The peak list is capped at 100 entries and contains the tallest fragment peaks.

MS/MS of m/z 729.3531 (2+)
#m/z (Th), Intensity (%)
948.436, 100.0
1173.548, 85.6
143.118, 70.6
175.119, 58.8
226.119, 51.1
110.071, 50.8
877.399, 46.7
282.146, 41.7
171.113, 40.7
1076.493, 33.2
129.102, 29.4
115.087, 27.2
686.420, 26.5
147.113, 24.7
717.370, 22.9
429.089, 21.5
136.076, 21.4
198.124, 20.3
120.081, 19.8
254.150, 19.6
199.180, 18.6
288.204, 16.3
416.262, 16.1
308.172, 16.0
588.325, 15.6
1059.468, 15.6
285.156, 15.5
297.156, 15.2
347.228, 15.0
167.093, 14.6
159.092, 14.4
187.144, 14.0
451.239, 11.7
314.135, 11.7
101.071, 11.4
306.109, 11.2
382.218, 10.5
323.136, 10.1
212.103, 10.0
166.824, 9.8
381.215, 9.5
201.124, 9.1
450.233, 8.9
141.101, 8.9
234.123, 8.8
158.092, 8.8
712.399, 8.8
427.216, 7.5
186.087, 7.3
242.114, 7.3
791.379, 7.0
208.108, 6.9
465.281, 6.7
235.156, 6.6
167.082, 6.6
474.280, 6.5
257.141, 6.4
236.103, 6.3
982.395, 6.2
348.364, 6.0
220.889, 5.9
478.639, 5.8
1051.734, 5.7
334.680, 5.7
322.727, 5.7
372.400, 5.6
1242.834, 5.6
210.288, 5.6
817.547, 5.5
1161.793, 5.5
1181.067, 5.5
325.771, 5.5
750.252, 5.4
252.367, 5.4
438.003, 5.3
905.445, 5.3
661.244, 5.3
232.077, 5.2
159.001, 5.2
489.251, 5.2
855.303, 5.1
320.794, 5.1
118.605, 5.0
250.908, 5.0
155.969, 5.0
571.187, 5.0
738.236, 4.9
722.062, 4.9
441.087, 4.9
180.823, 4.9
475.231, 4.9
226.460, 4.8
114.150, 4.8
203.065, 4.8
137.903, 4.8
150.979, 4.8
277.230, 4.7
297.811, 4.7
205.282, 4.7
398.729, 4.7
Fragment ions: y1 175.119; y2 288.204; y3 474.280; y4 588.325; y5 717.370; y6 877.399; y7 948.436; y8 1076.493; y9 1173.548; b2 171.113; b3 285.156; y1-NH3 158.092; y8-NH3 1059.468; a2 143.118; int(PQA) 297.156; imm Q 101.071; imm W 159.092
Proposed sequence: VANPQAC[+57.0215]ENWLR
Confidence: 99%
Could also be: none
Calculated monoisotopic mass: 1456.6881 Da | Mass error: +2.4 ppm | Explained intensity: 40% | Backbone bonds with an ion: 10 of 11 | Taxon: Homo sapiens

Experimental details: Origin (species): Homo sapiens. Experimental condition: clinical group: histologically normal; time: adult; material: monocytes; extract: SDS-PAGE gel protein fractionation; method: gel fractionation, LTQ Orbitrap Velos; fraction: 23. Fragmentation type: HCD.